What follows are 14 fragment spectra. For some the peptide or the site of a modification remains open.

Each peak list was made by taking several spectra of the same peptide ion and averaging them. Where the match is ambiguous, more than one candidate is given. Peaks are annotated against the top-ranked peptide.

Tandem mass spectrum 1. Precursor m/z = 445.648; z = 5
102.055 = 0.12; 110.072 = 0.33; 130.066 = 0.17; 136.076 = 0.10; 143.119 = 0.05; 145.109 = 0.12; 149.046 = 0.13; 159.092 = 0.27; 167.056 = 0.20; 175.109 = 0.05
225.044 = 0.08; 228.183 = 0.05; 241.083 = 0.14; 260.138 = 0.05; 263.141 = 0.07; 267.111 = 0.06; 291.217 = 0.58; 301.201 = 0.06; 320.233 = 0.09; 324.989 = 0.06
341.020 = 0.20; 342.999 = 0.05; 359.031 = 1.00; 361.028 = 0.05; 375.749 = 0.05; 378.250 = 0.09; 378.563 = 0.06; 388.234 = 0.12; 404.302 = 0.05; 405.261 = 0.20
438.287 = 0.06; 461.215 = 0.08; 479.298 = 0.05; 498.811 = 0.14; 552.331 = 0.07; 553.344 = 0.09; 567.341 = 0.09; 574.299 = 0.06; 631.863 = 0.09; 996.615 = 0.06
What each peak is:
y1: 291.217
y2: 405.261
b6: 996.615
b6++: 498.811
b7++: 567.341
b7+++: 378.563
b8++: 631.863
y2-NH3: 388.234
b4-H2O++: 375.749
E immonium: 102.055
H immonium: 110.072
W immonium: 159.092
tag ion: 145.109
Candidates, best first:
- (itraq4)-K(itraq4)IHTVEHEWEELNK(itraq4) (fairly high)
Calculated monoisotopic mass: 2223.2013 Da

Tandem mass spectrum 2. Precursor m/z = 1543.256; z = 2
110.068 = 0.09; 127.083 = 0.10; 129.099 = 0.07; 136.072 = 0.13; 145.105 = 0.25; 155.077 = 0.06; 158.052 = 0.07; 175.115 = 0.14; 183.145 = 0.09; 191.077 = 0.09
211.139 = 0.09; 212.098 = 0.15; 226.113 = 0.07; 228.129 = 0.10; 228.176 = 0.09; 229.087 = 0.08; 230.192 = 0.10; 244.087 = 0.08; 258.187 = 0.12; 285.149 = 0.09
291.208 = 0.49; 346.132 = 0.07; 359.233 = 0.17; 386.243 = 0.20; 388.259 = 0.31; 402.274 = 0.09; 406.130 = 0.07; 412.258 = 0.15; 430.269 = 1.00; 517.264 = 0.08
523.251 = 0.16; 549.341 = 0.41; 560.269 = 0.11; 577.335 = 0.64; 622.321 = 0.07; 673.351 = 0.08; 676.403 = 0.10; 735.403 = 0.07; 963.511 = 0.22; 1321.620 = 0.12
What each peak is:
y1: 175.115
y5: 523.251
y6: 622.321
y7: 735.403
y9: 963.511
y12: 1321.620
b1: 258.187
b2: 359.233
b3: 430.269
b4: 577.335
b5: 676.403
b3-H2O: 412.258
a1: 230.192
a3: 402.274
a4: 549.341
int(PG-CO): 127.083
int(PG): 155.077
int(LN): 228.129
int(EN): 244.087
tag ion: 145.105
Candidates, best first:
- (itraq4)-ITAFVPGDGC(cam)LNFIDENDEVLVSGFGR (fairly high)
Calculated monoisotopic mass: 3084.4984 Da

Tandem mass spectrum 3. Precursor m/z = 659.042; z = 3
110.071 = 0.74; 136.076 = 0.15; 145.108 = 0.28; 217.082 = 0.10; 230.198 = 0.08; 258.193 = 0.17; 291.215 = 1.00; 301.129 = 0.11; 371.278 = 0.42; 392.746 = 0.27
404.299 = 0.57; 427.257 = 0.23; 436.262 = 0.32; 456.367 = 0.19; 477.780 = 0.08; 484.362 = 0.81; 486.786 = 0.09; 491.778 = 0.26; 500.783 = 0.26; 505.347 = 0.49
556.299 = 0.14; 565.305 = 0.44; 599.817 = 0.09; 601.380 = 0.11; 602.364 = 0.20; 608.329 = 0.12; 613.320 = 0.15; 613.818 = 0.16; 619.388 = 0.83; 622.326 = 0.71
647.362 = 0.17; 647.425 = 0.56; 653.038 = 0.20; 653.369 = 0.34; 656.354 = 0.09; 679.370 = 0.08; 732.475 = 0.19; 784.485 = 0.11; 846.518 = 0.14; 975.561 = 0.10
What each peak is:
y1: 291.215
y2: 404.299
y3: 505.347
y4: 619.388
y5: 732.475
y6: 846.518
y7: 975.561
b1: 258.193
b2: 371.278
b3: 484.362
b4: 647.425
b5: 784.485
b5++: 392.746
b6++: 436.262
b7++: 500.783
b8++: 565.305
b9++: 622.326
y4-H2O: 601.380
y4-NH3: 602.364
b6-H2O++: 427.257
b7-H2O++: 491.778
b8-H2O++: 556.299
b9-H2O++: 613.320
b9-NH3++: 613.818
a1: 230.198
a3: 456.367
p-H2O+++: 653.038
p-NH3+++: 653.369
int(SE): 217.082
int(YH): 301.129
H immonium: 110.071
Y immonium: 136.076
tag ion: 145.108
Candidates, best first:
- (itraq4)-LLIYHSEENINTLK(itraq4) (high)
Calculated monoisotopic mass: 1974.1030 Da

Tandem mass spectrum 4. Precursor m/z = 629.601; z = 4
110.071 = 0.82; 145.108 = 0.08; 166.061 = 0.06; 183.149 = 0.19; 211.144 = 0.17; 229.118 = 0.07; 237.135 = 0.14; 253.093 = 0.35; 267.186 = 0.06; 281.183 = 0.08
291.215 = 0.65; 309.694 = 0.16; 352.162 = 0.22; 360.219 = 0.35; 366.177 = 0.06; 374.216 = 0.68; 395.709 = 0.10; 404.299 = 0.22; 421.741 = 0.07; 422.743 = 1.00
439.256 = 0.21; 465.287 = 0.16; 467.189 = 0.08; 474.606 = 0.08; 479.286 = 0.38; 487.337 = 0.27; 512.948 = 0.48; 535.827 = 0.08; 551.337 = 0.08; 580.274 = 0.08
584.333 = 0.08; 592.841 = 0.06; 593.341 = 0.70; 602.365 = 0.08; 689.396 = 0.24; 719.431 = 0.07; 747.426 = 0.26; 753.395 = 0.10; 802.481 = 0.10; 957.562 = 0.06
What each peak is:
y1: 291.215
y2: 404.299
y3: 551.337
y5: 753.395
b3++: 281.183
b4++: 309.694
b5: 747.426
b5++: 374.216
b6++: 422.743
b7: 957.562
b7++: 479.286
b8++: 535.827
b9++: 593.341
b11+++: 474.606
b12+++: 512.948
y3-CH4SO: 487.337
y4-CH4SO: 602.365
y5-CH4SO: 689.396
y6-CH4SO: 802.481
b9-H2O++: 584.333
a5: 719.431
int(PL-CO): 183.149
int(PL): 211.144
int(ID): 229.118
int(VH): 237.135
int(HD): 253.093
int(DVH): 352.162
int(HDL): 366.177
int(PLID): 439.256
int(DVHD): 467.189
H immonium: 110.071
tag ion: 145.108
Candidates, best first:
- (itraq4)-K(itraq4)GSGEPLIDVHDLISDM(ox)IK(itraq4) (high)
Calculated monoisotopic mass: 2514.3729 Da

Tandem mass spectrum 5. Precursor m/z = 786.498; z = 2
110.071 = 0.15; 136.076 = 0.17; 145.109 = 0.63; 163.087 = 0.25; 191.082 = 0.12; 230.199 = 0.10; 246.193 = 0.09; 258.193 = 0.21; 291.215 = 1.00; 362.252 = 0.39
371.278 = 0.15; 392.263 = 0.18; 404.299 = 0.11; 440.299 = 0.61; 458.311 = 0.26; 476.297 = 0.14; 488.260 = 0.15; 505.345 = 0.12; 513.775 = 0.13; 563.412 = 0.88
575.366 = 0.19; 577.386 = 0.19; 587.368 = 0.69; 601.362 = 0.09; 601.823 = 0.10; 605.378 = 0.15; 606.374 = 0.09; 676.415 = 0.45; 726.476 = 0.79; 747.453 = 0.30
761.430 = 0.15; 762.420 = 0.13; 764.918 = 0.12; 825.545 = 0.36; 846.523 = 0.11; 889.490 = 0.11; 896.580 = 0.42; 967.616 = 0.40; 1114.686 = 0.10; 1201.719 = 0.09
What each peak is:
y1: 291.215
y2: 563.412
y3: 726.476
y4: 825.545
y5: 896.580
y6: 967.616
y7: 1114.686
y8: 1201.719
y8++: 601.362
b1: 258.193
b2: 371.278
b3: 458.311
b4: 605.378
b5: 676.415
b6: 747.453
b7: 846.523
b3-H2O: 440.299
b4-H2O: 587.368
a1: 230.199
a4: 577.386
int(AVYK(itraq4)): 606.374
Y immonium: 136.076
tag ion: 145.109
Candidates, best first:
- (itraq4)-LISFAAVYK(itraq4)K(itraq4) (high)
Calculated monoisotopic mass: 1570.9812 Da

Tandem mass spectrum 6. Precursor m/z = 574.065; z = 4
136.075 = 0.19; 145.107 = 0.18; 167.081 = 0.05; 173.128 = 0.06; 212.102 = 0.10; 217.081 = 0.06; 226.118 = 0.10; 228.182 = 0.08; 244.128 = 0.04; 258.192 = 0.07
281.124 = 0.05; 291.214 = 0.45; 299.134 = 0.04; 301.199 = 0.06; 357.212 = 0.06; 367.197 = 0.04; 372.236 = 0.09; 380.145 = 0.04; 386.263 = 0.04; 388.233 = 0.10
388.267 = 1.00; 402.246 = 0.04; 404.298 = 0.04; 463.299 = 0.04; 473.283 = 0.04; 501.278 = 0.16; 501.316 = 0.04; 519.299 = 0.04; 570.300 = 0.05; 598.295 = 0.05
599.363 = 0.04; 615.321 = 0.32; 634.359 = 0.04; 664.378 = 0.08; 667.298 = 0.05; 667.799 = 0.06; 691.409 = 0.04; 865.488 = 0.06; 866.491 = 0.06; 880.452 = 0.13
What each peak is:
y1: 291.214
y2: 388.267
y8++: 634.359
b1: 258.192
b2: 372.236
b3: 501.278
b4: 615.321
b4-NH3: 598.295
a3: 473.283
int(NP): 212.102
int(SE): 217.081
int(PNS-H2O): 281.124
int(PNS): 299.134
int(SEY): 380.145
int(K(itraq4)D): 388.233
int(IK(itraq4)D): 501.316
int(YIK(itraq4)D): 664.378
Y immonium: 136.075
tag ion: 145.107
Candidates, best first:
- (itraq4)-LNENPNSISEYIK(itraq4)DPK(itraq4) (fairly high)
Calculated monoisotopic mass: 2292.2327 Da

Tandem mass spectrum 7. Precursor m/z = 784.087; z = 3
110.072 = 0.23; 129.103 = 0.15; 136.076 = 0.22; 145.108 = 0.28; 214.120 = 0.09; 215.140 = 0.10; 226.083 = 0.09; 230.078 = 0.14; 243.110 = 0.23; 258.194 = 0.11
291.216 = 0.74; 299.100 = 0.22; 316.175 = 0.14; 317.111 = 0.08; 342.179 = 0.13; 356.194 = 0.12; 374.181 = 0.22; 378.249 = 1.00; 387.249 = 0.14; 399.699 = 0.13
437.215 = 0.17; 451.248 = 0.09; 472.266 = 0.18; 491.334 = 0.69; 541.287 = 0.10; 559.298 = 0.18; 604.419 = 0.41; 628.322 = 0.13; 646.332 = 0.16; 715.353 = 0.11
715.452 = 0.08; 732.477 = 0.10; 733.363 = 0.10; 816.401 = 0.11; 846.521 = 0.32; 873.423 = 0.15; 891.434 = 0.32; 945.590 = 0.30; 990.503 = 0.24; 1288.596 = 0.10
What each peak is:
y1: 291.216
y2: 378.249
y3: 491.334
y4: 604.419
y5: 732.477
y6: 846.521
y7: 945.590
b2: 316.175
b4: 472.266
b5: 559.298
b6: 646.332
b7: 733.363
b9: 891.434
b10: 990.503
y5-NH3: 715.452
b5-H2O: 541.287
b6-H2O: 628.322
b7-H2O: 715.353
b8-H2O: 816.401
b9-H2O: 873.423
b13-H2O: 1288.596
a3: 387.249
int(NV): 214.120
int(ND): 230.078
int(NQ): 243.110
int(NDS-H2O): 299.100
int(NDS): 317.111
int(VNQ): 342.179
int(NQL): 356.194
tag ion: 145.108
Candidates, best first:
- (itraq4)-GNVGSSSTGVNDSVVNQLLSK(itraq4) (high)
Calculated monoisotopic mass: 2349.2380 Da

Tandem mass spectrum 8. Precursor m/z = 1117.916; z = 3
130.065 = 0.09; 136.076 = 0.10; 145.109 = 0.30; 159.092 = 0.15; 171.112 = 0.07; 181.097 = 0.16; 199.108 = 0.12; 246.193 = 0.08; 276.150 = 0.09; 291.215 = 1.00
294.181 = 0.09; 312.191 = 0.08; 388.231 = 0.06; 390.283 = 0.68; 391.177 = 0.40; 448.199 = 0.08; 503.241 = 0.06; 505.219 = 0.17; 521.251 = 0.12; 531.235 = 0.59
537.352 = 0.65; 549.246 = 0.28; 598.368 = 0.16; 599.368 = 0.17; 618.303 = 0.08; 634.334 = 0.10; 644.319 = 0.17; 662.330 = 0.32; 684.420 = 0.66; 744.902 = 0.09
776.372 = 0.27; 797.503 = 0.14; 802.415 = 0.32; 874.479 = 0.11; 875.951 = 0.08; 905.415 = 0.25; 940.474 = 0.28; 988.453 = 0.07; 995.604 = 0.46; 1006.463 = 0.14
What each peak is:
y1: 291.215
y2: 390.283
y3: 537.352
y4: 684.420
y5: 797.503
y7: 995.604
b1: 276.150
b2: 391.177
b3: 448.199
b4: 549.246
b5: 662.330
b6: 776.372
b7: 905.415
b8: 1006.463
b11++: 744.902
b12++: 802.415
b13++: 875.951
b14++: 940.474
b4-H2O: 531.235
b5-H2O: 644.319
b8-H2O: 988.453
a4: 521.251
a5: 634.334
int(TP-CO): 171.112
int(TP-H2O): 181.097
int(TP): 199.108
int(TPI-H2O): 294.181
int(TPI): 312.191
int(K(itraq4)D): 388.231
int(PIK(itraq4)D): 598.368
int(PIK(itraq4)DFE): 874.479
W immonium: 159.092
tag ion: 145.109
Candidates, best first:
- (itraq4)-MDGTLNETPIK(itraq4)DFEWSGFPTIFFVK(itraq4) (high)
Calculated monoisotopic mass: 3350.7263 Da

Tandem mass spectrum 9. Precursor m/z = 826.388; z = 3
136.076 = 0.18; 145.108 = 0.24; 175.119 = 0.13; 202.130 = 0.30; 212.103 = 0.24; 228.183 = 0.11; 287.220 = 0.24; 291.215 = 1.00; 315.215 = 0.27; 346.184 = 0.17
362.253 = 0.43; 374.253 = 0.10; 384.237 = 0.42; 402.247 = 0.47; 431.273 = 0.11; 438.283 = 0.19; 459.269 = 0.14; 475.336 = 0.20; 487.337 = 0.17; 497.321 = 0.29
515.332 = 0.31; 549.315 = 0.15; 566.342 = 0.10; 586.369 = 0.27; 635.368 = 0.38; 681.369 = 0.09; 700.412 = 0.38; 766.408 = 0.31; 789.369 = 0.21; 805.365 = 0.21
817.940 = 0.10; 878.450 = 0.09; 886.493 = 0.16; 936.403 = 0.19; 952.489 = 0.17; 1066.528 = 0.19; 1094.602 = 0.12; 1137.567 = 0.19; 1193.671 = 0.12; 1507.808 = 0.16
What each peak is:
y1: 291.215
y2: 438.283
y3: 566.342
y4: 681.369
b2: 315.215
b7: 805.365
b8: 936.403
y3-NH3: 549.315
y7-CH4SO: 878.450
a2: 287.220
tag ion: 145.108
Candidates, best first:
- (itraq4)-LGNM(ox)GGDMPNFAGLGGM(ox)DQFK(itraq4) (low)
- (itraq4)-LGNMGGDM(ox)PNFAGLGGM(ox)DQFK(itraq4) (very low)
Same sequence; the site is what is uncertain.

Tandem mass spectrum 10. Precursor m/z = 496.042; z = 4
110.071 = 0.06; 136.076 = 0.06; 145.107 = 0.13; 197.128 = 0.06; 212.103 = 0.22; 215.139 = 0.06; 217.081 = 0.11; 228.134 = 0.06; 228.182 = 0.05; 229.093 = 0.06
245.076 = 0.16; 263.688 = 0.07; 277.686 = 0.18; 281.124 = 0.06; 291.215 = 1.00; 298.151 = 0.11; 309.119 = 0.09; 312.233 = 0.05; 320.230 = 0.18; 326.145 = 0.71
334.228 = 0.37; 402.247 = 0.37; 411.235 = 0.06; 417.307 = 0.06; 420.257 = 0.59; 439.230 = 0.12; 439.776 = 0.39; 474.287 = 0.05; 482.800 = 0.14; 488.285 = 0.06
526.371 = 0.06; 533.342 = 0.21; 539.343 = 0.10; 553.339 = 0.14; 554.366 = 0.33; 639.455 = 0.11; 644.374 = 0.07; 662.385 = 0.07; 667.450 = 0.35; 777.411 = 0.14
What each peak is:
y1: 291.215
y2: 420.257
y3: 533.342
y4: 662.385
y5: 777.411
b1: 417.307
b2: 554.366
b2++: 277.686
b3: 667.450
b3++: 334.228
b5++: 439.776
b7++: 553.339
y2-H2O: 402.247
y4-H2O: 644.374
b6-NH3++: 488.285
a2: 526.371
a3: 639.455
int(PN): 212.103
int(DE-CO): 217.081
int(NL): 228.134
int(NN): 229.093
int(DE): 245.076
int(PNN): 326.145
int(IPNN): 439.230
H immonium: 110.071
tag ion: 145.107
Candidates, best first:
- (itraq4)-K(itraq4)HIPNNLVDELEK(itraq4) (high)
Calculated monoisotopic mass: 1980.1369 Da

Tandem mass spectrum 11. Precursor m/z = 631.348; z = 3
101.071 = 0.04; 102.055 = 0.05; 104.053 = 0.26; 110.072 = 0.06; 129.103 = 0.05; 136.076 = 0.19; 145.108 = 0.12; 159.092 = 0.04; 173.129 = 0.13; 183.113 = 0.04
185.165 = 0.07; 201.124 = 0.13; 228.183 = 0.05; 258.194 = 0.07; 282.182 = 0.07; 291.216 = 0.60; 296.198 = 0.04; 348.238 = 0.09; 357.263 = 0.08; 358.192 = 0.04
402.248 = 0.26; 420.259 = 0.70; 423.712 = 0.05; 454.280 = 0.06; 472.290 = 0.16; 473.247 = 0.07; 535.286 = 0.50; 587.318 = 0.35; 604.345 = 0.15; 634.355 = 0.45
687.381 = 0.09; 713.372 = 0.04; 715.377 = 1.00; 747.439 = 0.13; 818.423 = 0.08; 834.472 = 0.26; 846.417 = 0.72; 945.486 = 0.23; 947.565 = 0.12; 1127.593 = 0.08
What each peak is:
y1: 291.216
y2: 420.259
y3: 535.286
y4: 634.355
y5: 747.439
y6: 834.472
y7: 947.565
b1: 258.194
b2: 357.263
b3: 472.290
b4: 587.318
b5: 715.377
b6: 846.417
b7: 945.486
y2-H2O: 402.248
b3-H2O: 454.280
b9-H2O: 1127.593
a5: 687.381
a6: 818.423
int(LS-CO): 173.129
int(LS-H2O): 183.113
int(LS): 201.124
Q immonium: 101.071
E immonium: 102.055
M immonium: 104.053
tag ion: 145.108
Candidates, best first:
- (itraq4)-LVDDQMVLSLVDEK(itraq4) (high)
Calculated monoisotopic mass: 1891.0216 Da

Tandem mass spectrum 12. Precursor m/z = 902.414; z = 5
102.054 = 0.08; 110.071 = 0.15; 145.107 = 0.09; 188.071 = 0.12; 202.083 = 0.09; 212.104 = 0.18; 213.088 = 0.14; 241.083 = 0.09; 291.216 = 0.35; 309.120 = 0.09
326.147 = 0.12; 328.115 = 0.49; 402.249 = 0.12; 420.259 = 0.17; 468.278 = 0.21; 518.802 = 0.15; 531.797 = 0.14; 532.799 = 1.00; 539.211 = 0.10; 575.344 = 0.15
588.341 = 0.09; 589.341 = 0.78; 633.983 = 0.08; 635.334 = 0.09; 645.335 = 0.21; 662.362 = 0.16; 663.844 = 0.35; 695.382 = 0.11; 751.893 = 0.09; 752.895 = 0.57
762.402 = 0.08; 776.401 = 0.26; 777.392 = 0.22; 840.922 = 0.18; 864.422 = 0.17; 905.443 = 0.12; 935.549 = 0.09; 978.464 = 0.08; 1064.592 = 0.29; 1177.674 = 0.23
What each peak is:
y1: 291.216
y2: 420.259
y4: 662.362
y5: 777.392
y6: 864.422
y7: 978.464
b5: 935.549
b5++: 468.278
b6: 1064.592
b6++: 532.799
b7: 1177.674
b7++: 589.341
b9++: 695.382
b10++: 752.895
y2-H2O: 402.249
y4-NH3: 645.335
int(NS): 202.083
int(PN): 212.104
int(PD): 213.088
int(PNN): 326.147
int(PDD): 328.115
int(PDDPN): 539.211
E immonium: 102.054
H immonium: 110.071
tag ion: 145.107
Candidates, best first:
- (itraq4)-LEK(itraq4)FEEIPDDPNNSLDNTENSEHMNTNNNSDQNEK(itraq4) (fairly high)
Calculated monoisotopic mass: 4507.0319 Da

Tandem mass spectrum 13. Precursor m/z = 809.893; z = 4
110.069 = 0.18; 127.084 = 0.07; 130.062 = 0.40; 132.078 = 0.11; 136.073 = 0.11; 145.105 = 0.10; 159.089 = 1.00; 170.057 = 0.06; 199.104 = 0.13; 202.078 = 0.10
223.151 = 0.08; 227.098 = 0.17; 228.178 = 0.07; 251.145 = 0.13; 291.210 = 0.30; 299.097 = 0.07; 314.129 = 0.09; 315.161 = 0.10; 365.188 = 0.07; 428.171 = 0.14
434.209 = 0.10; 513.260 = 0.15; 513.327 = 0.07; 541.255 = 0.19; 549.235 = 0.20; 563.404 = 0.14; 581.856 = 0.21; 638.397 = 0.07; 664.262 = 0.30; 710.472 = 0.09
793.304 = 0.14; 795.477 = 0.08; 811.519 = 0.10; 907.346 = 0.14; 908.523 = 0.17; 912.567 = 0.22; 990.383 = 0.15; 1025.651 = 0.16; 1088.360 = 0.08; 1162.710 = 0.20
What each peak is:
y1: 291.210
y2: 563.404
y3: 710.472
y4: 811.519
y5: 912.567
y6: 1025.651
y6++: 513.327
y7: 1162.710
y7++: 581.856
y8++: 638.397
y11++: 795.477
y13++: 908.523
b2: 365.188
b3-H3PO4: 434.209
b4-H3PO4: 549.235
b5-H3PO4: 664.262
b6-H3PO4: 793.304
b7-H3PO4: 907.346
b8-H2O: 1088.360
int(EP-CO): 199.104
int(SN): 202.078
int(IH-CO): 223.151
int(EP): 227.098
int(IH): 251.145
int(PES): 314.129
int(SNL): 315.161
int(PESN): 428.171
int(PESNL): 541.255
H immonium: 110.069
Y immonium: 136.073
W immonium: 159.089
tag ion: 145.105
Candidates, best first:
- (itraq4)-GYS(ph)DDENTWEPESNLIHLTTFK(itraq4)K(itraq4) (high)
Calculated monoisotopic mass: 3235.5440 Da

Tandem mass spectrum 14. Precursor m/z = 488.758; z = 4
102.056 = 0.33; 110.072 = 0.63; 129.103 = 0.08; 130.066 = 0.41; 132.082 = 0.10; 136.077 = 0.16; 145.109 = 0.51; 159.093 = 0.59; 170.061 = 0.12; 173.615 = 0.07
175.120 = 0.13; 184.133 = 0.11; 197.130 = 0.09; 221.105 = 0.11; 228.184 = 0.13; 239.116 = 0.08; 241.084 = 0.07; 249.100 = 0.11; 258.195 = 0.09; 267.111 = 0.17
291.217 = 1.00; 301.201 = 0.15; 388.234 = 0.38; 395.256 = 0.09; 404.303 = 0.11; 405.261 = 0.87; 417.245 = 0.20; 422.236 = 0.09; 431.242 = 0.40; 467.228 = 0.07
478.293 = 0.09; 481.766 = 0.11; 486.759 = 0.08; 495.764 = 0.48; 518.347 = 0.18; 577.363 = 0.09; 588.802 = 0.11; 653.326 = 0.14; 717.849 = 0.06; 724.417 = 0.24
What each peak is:
y1: 291.217
y2: 405.261
y3: 518.347
b1: 258.195
b2: 395.256
b5: 724.417
b6++: 431.242
b7++: 495.764
b8++: 588.802
b9++: 653.326
b10++: 717.849
y2-NH3: 388.234
b3-H2O: 478.293
b4-H2O: 577.363
b6-H2O++: 422.236
b7-H2O++: 486.759
int(HT-H2O): 221.105
int(HT): 239.116
int(EH-H2O): 249.100
int(EH): 267.111
int(HTVE): 467.228
E immonium: 102.056
H immonium: 110.072
W immonium: 159.093
tag ion: 145.109
Candidates, best first:
- (itraq4)-IHTVEHEWEELNK(itraq4) (high)
Calculated monoisotopic mass: 1951.0043 Da

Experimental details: Organism: Plasmodium falciparum. The data were collected using HCD fragmentation.